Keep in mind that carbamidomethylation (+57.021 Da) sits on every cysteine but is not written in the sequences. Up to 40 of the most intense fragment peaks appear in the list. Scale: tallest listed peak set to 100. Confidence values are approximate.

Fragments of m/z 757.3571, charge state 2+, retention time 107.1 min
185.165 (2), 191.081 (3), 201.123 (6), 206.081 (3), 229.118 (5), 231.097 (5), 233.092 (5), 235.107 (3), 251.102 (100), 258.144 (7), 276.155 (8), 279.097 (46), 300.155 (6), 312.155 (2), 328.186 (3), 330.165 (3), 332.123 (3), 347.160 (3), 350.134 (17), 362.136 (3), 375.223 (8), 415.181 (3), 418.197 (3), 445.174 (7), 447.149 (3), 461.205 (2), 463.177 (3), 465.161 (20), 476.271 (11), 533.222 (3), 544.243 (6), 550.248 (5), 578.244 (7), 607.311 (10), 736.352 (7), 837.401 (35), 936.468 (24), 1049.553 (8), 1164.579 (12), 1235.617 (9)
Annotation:
276.155 y(2) +EK
375.223 y(3) +V
476.271 y(4) +T
607.311 y(5) +M
736.352 y(6) +E
837.401 y(7) +T
936.468 y(8) +V
1049.553 y(9) +L
1164.579 y(10) +D
1235.617 y(11) +A
279.097 b(2) +DY
350.134 b(3) +A
465.161 b(4) +D
578.244 b(5) +L
258.144 y(2)-H2O
332.123 b(3)-H2O
447.149 b(4)-H2O
251.102 a(2)
550.248 a(5)
201.123 internal-VT
229.118 internal-DL
231.097 internal-TE
235.107 internal-YA
300.155 internal-ADL
312.155 internal-VTE-H2O
328.186 internal-DLV
330.165 internal-VTE
362.136 internal-TEM
461.205 internal-VTEM
Peptide matches: {"DYADLVTEMTVEK": "99%"}
PTMs: none
Chemical formula: C65H104N14O25S
Calculated mass: 1512.7018 Da
Precursor error: -1.4 ppm
Cleavages seen: 10 of 12
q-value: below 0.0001
From protein: Corrinoid adenosyltransferase (cobO, Q5LX46)
Residues: 172-184

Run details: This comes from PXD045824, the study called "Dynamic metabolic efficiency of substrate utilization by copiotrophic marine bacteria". The study covers Alteromonas macleodii and Ruegeria pomeroyi DSS-3. Recorded for this sample: strain: DSS-3; material: cells; medium: acetate. Digested with trypsin. Instrument: Orbitrap Fusion.